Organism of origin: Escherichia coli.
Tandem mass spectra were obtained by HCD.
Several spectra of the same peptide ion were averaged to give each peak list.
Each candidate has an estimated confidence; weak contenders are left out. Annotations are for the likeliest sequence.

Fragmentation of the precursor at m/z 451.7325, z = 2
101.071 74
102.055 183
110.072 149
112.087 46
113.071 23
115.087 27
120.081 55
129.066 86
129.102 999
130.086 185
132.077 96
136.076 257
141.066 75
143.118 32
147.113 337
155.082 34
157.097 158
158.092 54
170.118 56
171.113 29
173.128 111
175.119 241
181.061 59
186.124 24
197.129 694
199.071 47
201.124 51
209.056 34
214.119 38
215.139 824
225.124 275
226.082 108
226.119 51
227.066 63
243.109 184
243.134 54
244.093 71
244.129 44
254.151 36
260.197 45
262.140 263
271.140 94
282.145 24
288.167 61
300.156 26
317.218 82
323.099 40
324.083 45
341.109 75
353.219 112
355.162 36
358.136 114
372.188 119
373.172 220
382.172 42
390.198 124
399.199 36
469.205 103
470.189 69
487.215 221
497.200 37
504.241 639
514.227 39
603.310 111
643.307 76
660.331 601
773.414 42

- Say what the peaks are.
  147.113 y1; 262.140 y2; 390.198 y3; 504.241 y4; 603.310 y5; 660.331 y6; 773.414 y7; 243.134 b2; 300.156 b3; 129.102 y1-H2O; 130.086 y1-NH3; 244.129 y2-H2O; 372.188 y3-H2O; 373.172 y3-NH3; 487.215 y4-NH3; 643.307 y6-NH3; 225.124 b2-H2O; 282.145 b3-H2O; 102.055 a1; 215.139 a2; 143.118 internal LG-CO; 157.097 internal GV; 171.113 internal LG; 186.124 internal VN-CO; 214.119 internal VN; 243.109 internal NQ; 244.093 internal QD; 271.140 internal GVN; 358.136 internal NQD; 399.199 internal GVNQ; 101.071 imm. Q

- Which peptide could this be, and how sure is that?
  1. ELGVNQDK (confident)

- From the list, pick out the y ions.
  y1, y2, y3, y4, y5, y6 and y7.

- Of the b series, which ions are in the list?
  b2 and b3.